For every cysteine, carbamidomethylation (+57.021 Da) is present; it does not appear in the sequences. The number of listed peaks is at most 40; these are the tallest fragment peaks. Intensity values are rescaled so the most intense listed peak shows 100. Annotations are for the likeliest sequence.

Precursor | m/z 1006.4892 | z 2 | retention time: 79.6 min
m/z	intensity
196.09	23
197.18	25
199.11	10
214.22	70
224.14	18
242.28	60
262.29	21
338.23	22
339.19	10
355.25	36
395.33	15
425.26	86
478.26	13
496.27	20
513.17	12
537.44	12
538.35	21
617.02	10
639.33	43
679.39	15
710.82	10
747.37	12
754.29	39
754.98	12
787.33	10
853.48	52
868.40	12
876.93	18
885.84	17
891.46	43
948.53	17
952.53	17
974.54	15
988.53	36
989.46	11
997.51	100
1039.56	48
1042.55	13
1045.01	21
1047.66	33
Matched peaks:
mz,ion
262.29,y2
425.26,y3
538.35,y4
639.33,y5
754.29,y6
853.48,y7
952.53,y8
1039.56,y9
242.28,b2
355.25,b3
876.93,y16-H2O++
224.14,b2-H2O
338.23,b3-NH3
395.33,b4-NH3
496.27,b5-NH3
1042.55,b10-H2O
214.22,a2
997.51,precursor-H2O++
Putative IDs:
1) QLLGTSEEDSVVDTIYDK 0.99
Matched intensity: 65%
Backbone bonds with an ion: 10 of 17
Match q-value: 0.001
From protein: MYG1 exonuclease (Myg1, Q9JK81)
Protein positions: 145-162
Organism: Mus musculus
Observed mass: 2010.964 Da
Peptide ends: one end was not made by the enzyme

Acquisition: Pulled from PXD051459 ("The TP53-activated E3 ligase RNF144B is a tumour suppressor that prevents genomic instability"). Species sampled: Mus musculus. The sample: material: oncogene-expressing (E1A, HRas G12V) mouse embryonic fibroblasts; genotype: Rnf144b knockdown (shRNA); medium: DMEM with 10% FBS. Proteins were proteolysed with trypsin. Measured on Orbitrap Eclipse (HCD). MS2 resolution: low (0.5 m/z tolerance).